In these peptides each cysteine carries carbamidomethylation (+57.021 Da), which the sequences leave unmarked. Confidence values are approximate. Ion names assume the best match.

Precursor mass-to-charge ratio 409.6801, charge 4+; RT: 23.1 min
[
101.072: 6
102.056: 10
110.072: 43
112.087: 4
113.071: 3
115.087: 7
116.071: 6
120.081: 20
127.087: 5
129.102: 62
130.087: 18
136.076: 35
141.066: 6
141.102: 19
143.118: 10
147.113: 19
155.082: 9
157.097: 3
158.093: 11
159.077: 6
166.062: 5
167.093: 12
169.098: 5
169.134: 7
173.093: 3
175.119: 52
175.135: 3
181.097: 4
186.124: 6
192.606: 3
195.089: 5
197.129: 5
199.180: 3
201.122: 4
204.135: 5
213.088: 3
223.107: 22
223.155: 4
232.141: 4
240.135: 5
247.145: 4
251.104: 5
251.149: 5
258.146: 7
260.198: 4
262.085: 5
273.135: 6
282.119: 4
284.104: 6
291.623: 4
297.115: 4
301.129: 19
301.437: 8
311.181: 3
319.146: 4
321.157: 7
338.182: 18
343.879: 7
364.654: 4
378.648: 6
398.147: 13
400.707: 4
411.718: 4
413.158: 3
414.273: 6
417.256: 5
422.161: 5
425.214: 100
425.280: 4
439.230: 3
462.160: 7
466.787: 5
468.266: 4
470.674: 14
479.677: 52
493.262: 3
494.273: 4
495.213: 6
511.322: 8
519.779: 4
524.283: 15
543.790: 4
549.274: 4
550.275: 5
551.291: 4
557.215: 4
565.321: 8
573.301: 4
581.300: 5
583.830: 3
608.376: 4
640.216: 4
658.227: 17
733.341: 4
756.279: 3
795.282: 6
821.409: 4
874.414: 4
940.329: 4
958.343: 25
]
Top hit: unknown

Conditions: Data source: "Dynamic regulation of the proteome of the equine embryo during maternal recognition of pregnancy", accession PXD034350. Origin (species): Equus caballus. The study examines how the proteome and transcriptome of the equine embryo change during maternal recognition of pregnancy. Embryos were collected by uterine flushing from mares on days 10 to 13 after ovulation, and proteins were compared mainly between small (≤5 mm) and large (≥7 mm) embryos. Digestion was done with trypsin. The instrument in this experiment was Q Exactive HF; ions were fragmented by HCD.